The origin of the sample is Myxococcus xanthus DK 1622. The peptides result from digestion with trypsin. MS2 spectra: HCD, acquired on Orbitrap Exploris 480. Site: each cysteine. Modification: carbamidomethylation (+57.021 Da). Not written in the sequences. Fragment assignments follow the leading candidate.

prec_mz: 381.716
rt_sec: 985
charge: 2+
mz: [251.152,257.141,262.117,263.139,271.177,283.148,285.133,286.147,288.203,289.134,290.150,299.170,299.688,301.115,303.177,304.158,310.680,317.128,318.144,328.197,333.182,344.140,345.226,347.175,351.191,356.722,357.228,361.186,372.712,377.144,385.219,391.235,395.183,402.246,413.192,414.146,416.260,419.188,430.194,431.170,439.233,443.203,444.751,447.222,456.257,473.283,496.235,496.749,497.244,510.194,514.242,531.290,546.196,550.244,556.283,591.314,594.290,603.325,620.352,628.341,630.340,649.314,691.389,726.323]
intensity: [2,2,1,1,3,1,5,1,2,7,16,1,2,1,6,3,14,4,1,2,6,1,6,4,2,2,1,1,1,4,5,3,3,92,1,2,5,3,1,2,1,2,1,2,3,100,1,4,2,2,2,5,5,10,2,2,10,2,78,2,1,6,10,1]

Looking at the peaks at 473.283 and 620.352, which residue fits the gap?
The gap equals 147.069 and corresponds to phenylalanine (F), which has a residue mass of 147.068.

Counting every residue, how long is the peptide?
The peptide has 8 residues.

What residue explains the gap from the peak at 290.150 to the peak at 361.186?
The difference is 71.036, which corresponds to alanine (A), residue mass 71.037.

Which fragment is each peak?
y2 (288.203) | y3 (345.226) | y4 (402.246) | y5 (473.283) | y6 (620.352) | y6^2+ (310.680) | y7 (691.389) | b3 (290.150) | b4 (361.186) | y2-17 (271.177) | y3-17 (328.197) | y4-17 (385.219) | y5-17 (456.257) | y6-17 (603.325) | p-18^2+ (372.712) | int(AGGL) (299.170)

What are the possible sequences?
AAFAGGLR - 0.99

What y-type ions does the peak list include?
y2, y3, y4, y5, y6 and y7.